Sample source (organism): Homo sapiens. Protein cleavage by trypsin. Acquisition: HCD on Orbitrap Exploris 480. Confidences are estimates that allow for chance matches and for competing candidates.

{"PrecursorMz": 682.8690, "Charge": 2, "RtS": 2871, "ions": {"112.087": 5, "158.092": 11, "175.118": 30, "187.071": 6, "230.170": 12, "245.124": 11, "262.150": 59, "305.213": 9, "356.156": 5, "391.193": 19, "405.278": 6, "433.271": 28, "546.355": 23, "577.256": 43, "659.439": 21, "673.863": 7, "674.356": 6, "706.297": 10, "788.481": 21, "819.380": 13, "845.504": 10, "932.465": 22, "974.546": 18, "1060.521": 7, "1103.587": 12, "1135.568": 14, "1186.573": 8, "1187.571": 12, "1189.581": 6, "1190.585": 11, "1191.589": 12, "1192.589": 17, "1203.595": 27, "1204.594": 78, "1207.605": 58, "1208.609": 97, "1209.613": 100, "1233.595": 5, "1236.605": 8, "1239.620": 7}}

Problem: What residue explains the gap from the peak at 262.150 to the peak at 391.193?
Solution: Measured gap 129.043 versus residue mass 129.043: a match to glutamate (E).

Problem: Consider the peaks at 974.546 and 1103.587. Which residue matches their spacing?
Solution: The residue matching the gap of 129.041 is glutamate (E), residue mass 129.043.

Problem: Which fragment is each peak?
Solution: y1 +R (175.118), y2 +S (262.150), y3 +E (391.193), y5 +GE (577.256), y6 +E (706.297), y7 +L (819.380), y8 +L (932.465), b1 +(+304.21)-Q (433.271), b2 +L (546.355), b3 +L (659.439), b4 +E (788.481), b5 +G (845.504), b6 +E (974.546), b7 +E (1103.587), y1-NH3 (158.092), y2-NH3 (245.124), a1 (405.278), parent-H2O 2+ (673.863), parent-NH3 2+ (674.356), internal EG (187.071), imm. R-NH3 (112.087), whole tag (305.213)

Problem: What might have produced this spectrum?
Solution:
1. (+304.21)-QLLEGEESR (prob. 0.99)